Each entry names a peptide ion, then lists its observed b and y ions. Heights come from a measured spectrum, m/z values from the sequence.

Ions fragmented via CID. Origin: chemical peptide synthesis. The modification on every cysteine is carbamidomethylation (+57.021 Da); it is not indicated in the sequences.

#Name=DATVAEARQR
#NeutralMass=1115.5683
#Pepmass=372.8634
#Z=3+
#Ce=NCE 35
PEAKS
175.1190:1 = y1; 187.0713:11 = b2; 230.1430:1 = y3 2+; 265.6615:22 = y4 2+; 288.1190:5 = b3; 303.1775:1 = y2; 330.1828:3 = y5 2+; 365.7014:13 = y6 2+; 387.1874:1 = b4; 415.2356:31 = y7 2+
458.2245:1 = b5; 459.2786:2 = y3; 465.7594:100 = y8 2+; 471.7356:1 = b9 2+; 501.2780:1 = y9 2+; 530.3157:1 = y4; 587.2672:1 = b6; 658.3043:1 = b7; 659.3583:1 = y5; 730.3954:1 = y6
END

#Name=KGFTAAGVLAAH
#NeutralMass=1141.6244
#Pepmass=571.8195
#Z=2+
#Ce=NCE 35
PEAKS
186.1237:2 = b2; 227.1139:14 = y2; 284.1661:3 = y6 2+; 298.1510:9 = y3; 317.1714:2 = b7 2+; 333.1921:4 = b3; 355.2032:3 = y8 2+; 411.2350:12 = y4; 423.2476:4 = b9 2+; 434.2398:6 = b4
479.2613:5 = y10 2+; 494.2847:7 = b11 2+; 510.3035:36 = y5; 567.3250:1 = y6; 576.3140:3 = b6; 633.3355:5 = b7; 638.3621:19 = y7; 709.3992:17 = y8; 732.4039:17 = b8; 810.4468:12 = y9
845.4880:15 = b9; 916.5251:27 = b10; 957.5153:6 = y10; 987.5622:100 = b11; 1014.5367:30 = y11
END

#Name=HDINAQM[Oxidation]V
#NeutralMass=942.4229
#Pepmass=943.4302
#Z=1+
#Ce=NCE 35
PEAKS
265.1216:1 = y2; 366.1772:7 = b3; 393.1802:4 = y3; 464.2173:7 = y4; 480.2201:25 = b4; 551.2573:57 = b5; 578.2603:13 = y5; 679.3158:100 = b6; 691.3444:25 = y6; 806.3713:5 = y7
826.3512:70 = b7
END

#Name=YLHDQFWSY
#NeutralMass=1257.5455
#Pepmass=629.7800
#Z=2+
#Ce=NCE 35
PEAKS
182.0812:7 = y1; 269.1132:56 = y2; 277.1547:1 = b2; 329.1532:1 = b5 2+; 414.2136:4 = b3; 455.1925:18 = y3; 495.7271:9 = b7 2+; 529.2405:5 = b4; 539.2430:55 = b8 2+; 548.2484:1 = y8 2+
602.2609:6 = y4; 657.2991:11 = b5; 730.3195:3 = y5; 804.3675:33 = b6; 845.3464:1 = y6; 982.4053:1 = y7; 990.4468:100 = b7; 1077.4789:37 = b8; 1095.4894:1 = y8
END

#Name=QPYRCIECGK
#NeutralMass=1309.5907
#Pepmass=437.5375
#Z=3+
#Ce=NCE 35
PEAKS
147.1128:1 = y1; 204.1343:2 = y2; 226.1186:1 = b2; 247.1074:4 = y4 2+; 273.1452:1 = b4 2+; 303.6494:3 = y5 2+; 353.1605:1 = b5 2+; 364.1649:11 = y3; 383.6648:1 = y6 2+; 461.7153:21 = y7 2+
474.2238:1 = b7 2+; 493.2075:100 = y4; 543.2469:4 = y8 2+; 545.2831:4 = b4; 554.2391:1 = b8 2+; 582.7499:9 = b9 2+; 591.7734:3 = y9 2+; 606.2916:8 = y5; 705.3137:1 = b5; 766.3222:3 = y6
947.4404:1 = b7
END

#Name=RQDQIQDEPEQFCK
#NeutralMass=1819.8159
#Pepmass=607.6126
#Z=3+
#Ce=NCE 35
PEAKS
285.1670:2 = b2; 291.6389:1 = y4 2+; 307.1435:14 = y2; 321.1719:12 = b5 2+; 356.1602:1 = y5 2+; 385.2012:14 = b6 2+; 400.1939:3 = b3; 404.6866:88 = y6 2+; 442.7147:14 = b7 2+; 454.2119:14 = y3
469.2078:5 = y7 2+; 507.2360:73 = b8 2+; 526.7213:17 = y8 2+; 528.2525:27 = b4; 555.7623:2 = b9 2+; 582.2704:15 = y4; 590.7506:27 = y9 2+; 620.2836:3 = b10 2+; 641.3365:31 = b5; 647.2926:1 = y10 2+
684.3129:18 = b11 2+; 711.3130:5 = y5; 711.3219:5 = y11 2+; 757.8472:17 = b12 2+; 768.8354:1 = y12 2+; 769.3951:24 = b6; 808.3658:100 = y6; 832.8647:1 = y13 2+; 837.8625:44 = b13 2+; 884.4221:9 = b7
937.4084:9 = y7; 1013.4647:35 = b8; 1052.4353:27 = y8; 1110.5175:1 = b9; 1180.4939:4 = y9; 1239.5601:1 = b10
END